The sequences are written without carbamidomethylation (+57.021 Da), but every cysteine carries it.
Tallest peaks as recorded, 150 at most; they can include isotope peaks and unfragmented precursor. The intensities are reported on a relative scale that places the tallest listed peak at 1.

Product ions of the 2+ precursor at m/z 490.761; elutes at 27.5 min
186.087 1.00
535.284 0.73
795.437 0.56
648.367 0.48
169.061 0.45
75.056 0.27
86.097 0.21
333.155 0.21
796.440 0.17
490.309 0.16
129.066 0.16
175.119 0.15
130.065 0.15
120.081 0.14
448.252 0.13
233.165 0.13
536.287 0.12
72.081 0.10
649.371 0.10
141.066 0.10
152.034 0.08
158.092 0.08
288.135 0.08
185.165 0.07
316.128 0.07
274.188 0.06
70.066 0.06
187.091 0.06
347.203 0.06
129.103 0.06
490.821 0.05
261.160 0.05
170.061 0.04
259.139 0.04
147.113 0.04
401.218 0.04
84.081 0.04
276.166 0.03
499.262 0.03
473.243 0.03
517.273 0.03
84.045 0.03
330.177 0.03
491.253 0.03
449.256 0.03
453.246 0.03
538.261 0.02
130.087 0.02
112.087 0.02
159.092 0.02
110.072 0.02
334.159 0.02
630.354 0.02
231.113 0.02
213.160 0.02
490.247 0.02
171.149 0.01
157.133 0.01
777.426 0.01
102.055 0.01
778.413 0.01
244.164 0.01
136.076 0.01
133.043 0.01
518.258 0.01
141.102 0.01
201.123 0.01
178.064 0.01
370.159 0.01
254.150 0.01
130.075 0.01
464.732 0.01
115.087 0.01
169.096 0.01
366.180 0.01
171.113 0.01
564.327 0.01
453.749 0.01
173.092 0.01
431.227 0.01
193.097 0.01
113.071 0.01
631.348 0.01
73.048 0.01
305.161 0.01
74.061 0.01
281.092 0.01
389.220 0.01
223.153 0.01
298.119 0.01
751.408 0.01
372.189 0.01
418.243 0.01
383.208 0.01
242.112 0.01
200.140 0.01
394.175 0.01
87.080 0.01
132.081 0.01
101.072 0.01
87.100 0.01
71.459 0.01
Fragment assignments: 74.061: immonium T, 84.045: immonium Q-17, 86.097: immonium L/I, 87.100: immonium L/I isotope, 101.072: immonium Q, 112.087: immonium R-17, 120.081: immonium F, 158.092: a2, 169.061: b2-17, 173.092: internal-TA, 175.119: y1, 186.087: b2, 187.091: b2 isotope, 201.123: internal-LS, 233.165: internal-FL-28, 259.139: y2-17, 261.160: internal-FL, 276.166: y2, 305.161: a3, 316.128: b3-17, 330.177: y3-17, 333.155: b3, 334.159: b3 isotope, 347.203: y3, 389.220: y7-18^2, 431.227: y4-17, 448.252: y4, 449.256: y4 isotope, 453.246: y8-18^2, 453.749: y8-18^2 isotope, 517.273: y5-18, 518.258: y5-17, 535.284: y5, 536.287: y5 isotope, 630.354: y6-18, 648.367: y6, 649.371: y6 isotope, 777.426: y7-18, 778.413: y7-17, 795.437: y7, 796.440: y7 isotope
Plausible peptides:
1) GQFLSTATR, confident, 99%
Modifications: none; Formula: C42H69N13O14; Intensity explained: 71%; Order not fixed by the main ion series: G1-Q2

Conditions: Sample: Frankia alni ACN14a. Experimental condition: strain: ACN14a. The enzyme used for digestion was trypsin. Which instrument? Q Exactive.